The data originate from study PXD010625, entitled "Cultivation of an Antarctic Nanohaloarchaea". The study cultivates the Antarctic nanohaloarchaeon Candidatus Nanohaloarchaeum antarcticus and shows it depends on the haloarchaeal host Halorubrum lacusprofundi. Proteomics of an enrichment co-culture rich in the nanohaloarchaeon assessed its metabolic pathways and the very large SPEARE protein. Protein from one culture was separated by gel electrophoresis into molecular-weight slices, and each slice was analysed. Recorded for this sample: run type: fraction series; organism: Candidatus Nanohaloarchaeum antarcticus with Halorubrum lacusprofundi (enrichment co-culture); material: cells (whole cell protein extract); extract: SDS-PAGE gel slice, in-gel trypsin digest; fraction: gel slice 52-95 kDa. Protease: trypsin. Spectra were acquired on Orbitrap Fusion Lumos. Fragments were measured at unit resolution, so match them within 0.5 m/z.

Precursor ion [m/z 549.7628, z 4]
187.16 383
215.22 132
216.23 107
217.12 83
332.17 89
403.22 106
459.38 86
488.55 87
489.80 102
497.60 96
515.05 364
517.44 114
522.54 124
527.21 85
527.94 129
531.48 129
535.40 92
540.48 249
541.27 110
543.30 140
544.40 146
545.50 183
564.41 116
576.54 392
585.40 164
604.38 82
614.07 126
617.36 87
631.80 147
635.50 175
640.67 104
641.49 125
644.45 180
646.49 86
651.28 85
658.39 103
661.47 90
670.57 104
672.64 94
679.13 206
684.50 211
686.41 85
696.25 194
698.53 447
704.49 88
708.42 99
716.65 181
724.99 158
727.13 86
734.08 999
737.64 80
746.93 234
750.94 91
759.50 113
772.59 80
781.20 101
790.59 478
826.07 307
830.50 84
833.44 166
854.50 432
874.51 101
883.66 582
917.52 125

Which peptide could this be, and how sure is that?
#1 TLSEDALADEPHSADGKFHR - 0.99

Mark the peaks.
y5 = 644.45; y6 = 759.50; y7 = 830.50; y8 = 917.52; y10++ = 576.54; y12++ = 698.53; y13++ = 734.08; y14++ = 790.59; y15++ = 826.07; y16++ = 883.66; b2 = 215.22; b6 = 617.36; a2 = 187.16; y3 or y8++ = 459.38; b12++ or y11++ = 640.67

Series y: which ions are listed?
y5, y6, y7, y8, y10, y12, y13, y14, y15 and y16.